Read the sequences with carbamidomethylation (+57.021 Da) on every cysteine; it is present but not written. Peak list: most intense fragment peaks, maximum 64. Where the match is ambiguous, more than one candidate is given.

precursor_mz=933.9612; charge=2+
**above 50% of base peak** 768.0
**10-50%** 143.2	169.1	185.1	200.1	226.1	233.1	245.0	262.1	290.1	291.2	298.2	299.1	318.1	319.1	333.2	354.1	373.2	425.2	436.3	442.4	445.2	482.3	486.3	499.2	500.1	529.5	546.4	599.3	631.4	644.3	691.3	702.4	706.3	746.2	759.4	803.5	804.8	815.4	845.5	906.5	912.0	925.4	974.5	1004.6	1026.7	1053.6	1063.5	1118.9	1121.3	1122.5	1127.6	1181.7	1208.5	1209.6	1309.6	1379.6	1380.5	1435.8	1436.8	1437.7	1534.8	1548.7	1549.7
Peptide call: FNAPGAQQFCFLLSTR[Label:13C(6)15N(4)] 99%
Modifications: a heavy SILAC label on R16
Monoisotopic mass: 1865.9122 Da
Share of listed intensity explained: 34%
Cleavages seen: 11 of 15
Order not fixed by the main ion series: F1-N2, G5-A6, C10-F11, S14-T15
Matched peaks: 185.1 = y1, 245.0 = b2-NH3, 262.1 = b2, 333.2 = b3, 373.2 = y3, 486.3 = y4, 599.3 = y5, 768.0 = y13(2+), 803.5 = y14(2+), 906.5 = y7, 1053.6 = y8, 1181.7 = y9, 1309.6 = y10, 1437.7 = y12, 1534.8 = y13

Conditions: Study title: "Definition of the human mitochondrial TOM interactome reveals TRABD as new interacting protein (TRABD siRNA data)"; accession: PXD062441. The sample is from Homo sapiens. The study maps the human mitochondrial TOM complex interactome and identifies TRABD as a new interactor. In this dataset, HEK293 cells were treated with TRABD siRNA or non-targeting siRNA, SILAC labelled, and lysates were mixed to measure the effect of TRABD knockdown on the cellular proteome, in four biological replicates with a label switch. Sample conditions: strain: HEK293 Flp-In T-REx; material: whole cell lysate; medium: SILAC DMEM high glucose with 10% dialyzed FBS; time: 72 h after siRNA transfection; silac mix: TRABD siRNA versus non-targeting siRNA. The peptides come from proteins digested with trypsin. Run on Orbitrap Ascend, fragmented with HCD. Fragments were measured at unit resolution, so match them within 0.5 m/z.